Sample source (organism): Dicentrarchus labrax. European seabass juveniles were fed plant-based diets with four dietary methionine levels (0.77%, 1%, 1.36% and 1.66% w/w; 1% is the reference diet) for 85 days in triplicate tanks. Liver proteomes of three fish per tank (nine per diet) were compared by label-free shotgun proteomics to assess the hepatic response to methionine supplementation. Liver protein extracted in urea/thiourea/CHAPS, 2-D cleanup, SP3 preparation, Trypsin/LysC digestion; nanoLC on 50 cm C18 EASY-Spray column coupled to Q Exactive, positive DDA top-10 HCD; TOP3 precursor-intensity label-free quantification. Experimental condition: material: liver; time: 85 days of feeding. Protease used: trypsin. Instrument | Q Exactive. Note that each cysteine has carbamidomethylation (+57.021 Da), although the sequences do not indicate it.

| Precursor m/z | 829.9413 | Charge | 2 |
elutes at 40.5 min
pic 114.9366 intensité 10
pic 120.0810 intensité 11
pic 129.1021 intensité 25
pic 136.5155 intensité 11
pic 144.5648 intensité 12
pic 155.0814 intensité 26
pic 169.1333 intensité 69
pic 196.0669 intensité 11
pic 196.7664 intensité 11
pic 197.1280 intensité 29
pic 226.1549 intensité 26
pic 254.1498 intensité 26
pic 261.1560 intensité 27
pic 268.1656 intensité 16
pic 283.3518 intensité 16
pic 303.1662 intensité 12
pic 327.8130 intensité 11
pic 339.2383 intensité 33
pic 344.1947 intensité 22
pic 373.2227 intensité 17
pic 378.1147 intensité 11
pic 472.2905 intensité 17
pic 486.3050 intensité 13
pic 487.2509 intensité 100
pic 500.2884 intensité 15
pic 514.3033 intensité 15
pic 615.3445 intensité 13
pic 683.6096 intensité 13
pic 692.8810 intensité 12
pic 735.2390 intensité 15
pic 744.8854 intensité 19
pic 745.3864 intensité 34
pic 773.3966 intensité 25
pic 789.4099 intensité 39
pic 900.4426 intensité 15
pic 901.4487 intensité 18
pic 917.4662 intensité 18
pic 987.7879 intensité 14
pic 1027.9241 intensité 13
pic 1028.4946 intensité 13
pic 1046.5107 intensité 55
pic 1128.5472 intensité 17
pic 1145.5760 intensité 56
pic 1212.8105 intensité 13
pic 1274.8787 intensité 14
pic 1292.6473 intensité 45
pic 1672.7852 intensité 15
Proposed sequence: IGPVFVEQSSKPENK
Probability correct: 0.99
Modified residues: none
Molecular formula: C74H119N19O24
Backbone bonds with an ion: 11 of 14
Organism: Dicentrarchus labrax
Annotation:
y4 487.2509
PV-CO internal 169.1333
y10 1145.5760
y9 1046.5107
y11 1292.6473
y7 789.4099
y13 2+ iso1 745.3864
PV internal 197.1280
y2 261.1560
GP internal 155.0814
GPV internal 254.1498
KP internal 226.1549
y14 2+ 773.3966
y1-H2O 129.1021
PVF internal 344.1947
y13 2+ 744.8854
y8 917.4662
y10-NH3 1128.5472
b3 268.1656
y8-NH3 900.4426
b5 514.3033
y5 615.3445
y9-H2O 1028.4946
a5 486.3050
SSK internal 303.1662
Imm-F 120.0810